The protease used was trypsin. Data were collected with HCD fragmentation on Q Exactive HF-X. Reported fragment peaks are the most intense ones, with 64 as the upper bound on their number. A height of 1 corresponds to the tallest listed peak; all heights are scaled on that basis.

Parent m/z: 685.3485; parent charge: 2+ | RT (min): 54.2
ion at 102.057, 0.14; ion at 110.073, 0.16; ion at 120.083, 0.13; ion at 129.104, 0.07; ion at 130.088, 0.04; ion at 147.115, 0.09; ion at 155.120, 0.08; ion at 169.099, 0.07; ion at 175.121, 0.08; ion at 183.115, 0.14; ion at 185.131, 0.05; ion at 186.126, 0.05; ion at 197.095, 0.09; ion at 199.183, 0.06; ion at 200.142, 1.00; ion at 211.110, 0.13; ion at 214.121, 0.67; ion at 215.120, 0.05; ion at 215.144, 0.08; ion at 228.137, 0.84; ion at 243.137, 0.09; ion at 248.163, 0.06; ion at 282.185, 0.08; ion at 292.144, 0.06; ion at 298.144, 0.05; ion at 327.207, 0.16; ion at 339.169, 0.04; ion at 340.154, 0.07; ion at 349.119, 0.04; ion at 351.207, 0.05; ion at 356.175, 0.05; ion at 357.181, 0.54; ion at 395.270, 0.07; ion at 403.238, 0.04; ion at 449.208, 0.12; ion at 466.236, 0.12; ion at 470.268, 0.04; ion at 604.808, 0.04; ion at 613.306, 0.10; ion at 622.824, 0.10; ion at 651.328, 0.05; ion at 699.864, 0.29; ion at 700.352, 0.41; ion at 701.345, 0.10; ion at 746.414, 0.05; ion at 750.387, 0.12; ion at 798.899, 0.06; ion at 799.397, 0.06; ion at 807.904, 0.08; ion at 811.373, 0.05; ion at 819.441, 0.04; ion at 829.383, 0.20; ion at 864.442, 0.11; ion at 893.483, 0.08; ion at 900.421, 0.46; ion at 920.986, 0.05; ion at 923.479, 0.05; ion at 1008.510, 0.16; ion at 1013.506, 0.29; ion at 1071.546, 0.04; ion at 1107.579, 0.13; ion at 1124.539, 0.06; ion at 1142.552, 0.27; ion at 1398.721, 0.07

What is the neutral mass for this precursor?
Multiplying (m/z − 1.00728) by 2 gives a neutral mass of 1368.682 Da.

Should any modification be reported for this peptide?
Yes: dioxidation on W9.

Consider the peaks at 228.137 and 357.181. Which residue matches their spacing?
Taking the difference yields 129.044, in agreement with glutamate (E), residue mass 129.043.

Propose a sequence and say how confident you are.
NLEIAESFW(diox)TK
Probability: 90%
Competing matches: none

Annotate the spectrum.
102.057: imm E
120.083: imm F
129.104: y1-H2O
130.088: y1-NH3
147.115: y1
185.131: int. IA
200.142: a2
211.110: b2-NH3
228.137: b2
243.137: int. LE
248.163: y2
339.169: b3-H2O
340.154: b3-NH3
357.181: b3
449.208: y3-NH3
466.236: y3
470.268: b4
613.306: y4
811.373: y6-H2O
829.383: y6
900.421: y7
1013.506: y8
1124.539: y9-H2O
1142.552: y9

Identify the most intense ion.
The peak at m/z 200.142 is the ion a2, which here means the first 2 residues (NL), charge 1+, minus CO.